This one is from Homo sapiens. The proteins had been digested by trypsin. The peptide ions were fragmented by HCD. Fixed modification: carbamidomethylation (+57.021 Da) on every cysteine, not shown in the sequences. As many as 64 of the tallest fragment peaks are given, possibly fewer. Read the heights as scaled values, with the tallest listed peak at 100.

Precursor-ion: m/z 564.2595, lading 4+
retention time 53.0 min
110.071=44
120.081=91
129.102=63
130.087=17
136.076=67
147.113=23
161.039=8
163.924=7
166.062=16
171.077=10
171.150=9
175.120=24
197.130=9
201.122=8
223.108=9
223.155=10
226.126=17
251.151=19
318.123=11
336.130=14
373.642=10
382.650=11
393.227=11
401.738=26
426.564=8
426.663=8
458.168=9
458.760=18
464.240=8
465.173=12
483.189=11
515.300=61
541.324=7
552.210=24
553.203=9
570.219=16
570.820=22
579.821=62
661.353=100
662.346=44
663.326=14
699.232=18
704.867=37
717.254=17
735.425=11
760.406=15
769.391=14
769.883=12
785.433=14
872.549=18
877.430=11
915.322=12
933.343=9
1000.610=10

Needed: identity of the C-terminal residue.
The residue is arginine (R).

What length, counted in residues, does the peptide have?
Number of residues: 18.

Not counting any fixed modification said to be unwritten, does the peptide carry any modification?
Yes, the peptide has oxidation on M6.

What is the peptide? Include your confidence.
ESHESM[Oxidation]ESYELNPFINRR (99%)

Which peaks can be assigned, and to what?
661.353  y10^2
120.081  imm F
136.076  imm Y
579.821  y9^2
515.300  y8^2
110.071  imm H
704.867  y11^2
401.738  y6^2
175.120  y1
552.210  b5-H2O
570.820  y9-H2O^2
458.760  y7^2
699.232  b6-H2O
717.254  b6
570.219  b5
769.391  y12^2
336.130  b3-H2O
785.433  y6-NH3
915.322  b8-H2O
465.173  b4-H2O
483.189  b4
877.430  y14-H2O^2
393.227  y6-NH3^2
933.343  b8
458.168  b8-H2O^2
541.324  y4-NH3